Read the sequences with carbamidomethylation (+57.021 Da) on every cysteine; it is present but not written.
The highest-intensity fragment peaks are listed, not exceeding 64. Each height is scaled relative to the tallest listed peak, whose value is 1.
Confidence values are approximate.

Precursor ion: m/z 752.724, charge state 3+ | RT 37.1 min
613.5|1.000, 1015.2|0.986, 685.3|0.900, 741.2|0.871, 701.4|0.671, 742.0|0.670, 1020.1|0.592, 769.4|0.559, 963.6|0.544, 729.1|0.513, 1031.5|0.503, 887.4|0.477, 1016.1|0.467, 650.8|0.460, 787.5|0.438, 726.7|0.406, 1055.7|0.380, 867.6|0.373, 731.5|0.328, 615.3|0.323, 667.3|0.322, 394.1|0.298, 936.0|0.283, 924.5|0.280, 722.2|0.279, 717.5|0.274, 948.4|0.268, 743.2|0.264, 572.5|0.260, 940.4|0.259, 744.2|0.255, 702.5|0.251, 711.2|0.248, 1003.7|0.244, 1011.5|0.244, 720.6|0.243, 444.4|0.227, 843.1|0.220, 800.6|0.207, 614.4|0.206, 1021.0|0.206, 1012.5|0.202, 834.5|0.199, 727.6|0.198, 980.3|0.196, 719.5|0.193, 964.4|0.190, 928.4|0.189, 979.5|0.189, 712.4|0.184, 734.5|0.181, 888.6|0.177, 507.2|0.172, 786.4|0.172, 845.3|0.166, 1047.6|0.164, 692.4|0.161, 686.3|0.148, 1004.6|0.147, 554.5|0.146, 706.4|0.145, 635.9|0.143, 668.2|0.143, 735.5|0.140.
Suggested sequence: NIASDAGTDWPQLSVEQIIAK (secure, 99%)
Chemical formula: C99H158N26O34; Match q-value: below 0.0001; Measured neutral mass: 2255.150 Da; Residues whose order the peaks leave open: N1-I2, D5-D9, P11-L13, E16-I18
Interpreted peaks:
613.5|1.000 "y11++", 1015.2|0.986 "y19++", 685.3|0.900 "b13++", 741.2|0.871 "?", 701.4|0.671 "y6", 742.0|0.670 "?", 1020.1|0.592 "b19++", 769.4|0.559 "b15-H2O++", 963.6|0.544 "b18++", 729.1|0.513 "b14++", 1031.5|0.503 "b10", 887.4|0.477 "y8", 1016.1|0.467 "?", 650.8|0.460 "?", 787.5|0.438 "?", 726.7|0.406 "?", 1055.7|0.380 "b20++", 867.6|0.373 "?", 731.5|0.328 "?", 615.3|0.323 "?", 667.3|0.322 "?", 394.1|0.298 "?", 936.0|0.283 "y17++", 924.5|0.280 "?", 722.2|0.279 "?", 717.5|0.274 "?", 948.4|0.268 "?", 743.2|0.264 "?", 572.5|0.260 "?", 940.4|0.259 "?", 744.2|0.255 "?", 702.5|0.251 "y6 isotope", 711.2|0.248 "?", 1003.7|0.244 "?", 1011.5|0.244 "?", 720.6|0.243 "?", 444.4|0.227 "y4 or y8++", 843.1|0.220 "y15++ or b16++", 800.6|0.207 "y7", 614.4|0.206 "?", 1021.0|0.206 "?", 1012.5|0.202 "?", 834.5|0.199 "?", 727.6|0.198 "?", 980.3|0.196 "?", 719.5|0.193 "?", 964.4|0.190 "?", 928.4|0.189 "?", 979.5|0.189 "y18++", 712.4|0.184 "?", 734.5|0.181 "?", 888.6|0.177 "y8 isotope", 507.2|0.172 "?", 786.4|0.172 "?", 845.3|0.166 "b9", 1047.6|0.164 "?", 692.4|0.161 "?", 686.3|0.148 "?", 1004.6|0.147 "?", 554.5|0.146 "?", 706.4|0.145 "y12++", 635.9|0.143 "?", 668.2|0.143 "?", 735.5|0.140 "?".

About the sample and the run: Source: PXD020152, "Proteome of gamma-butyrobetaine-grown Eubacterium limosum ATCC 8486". Sample organism: Eubacterium limosum. Sample details: strain: ATCC 8486; genome: CP019962.1; material: cells; treatment: gamma-butyrobetaine as growth substrate; dose: 50 mM; medium: defined anaerobic low salt medium. The protein sample was treated with trypsin for digestion. What were the spectra measured on? Orbitrap Fusion. The fragment scans are low resolution (about ±0.5 m/z).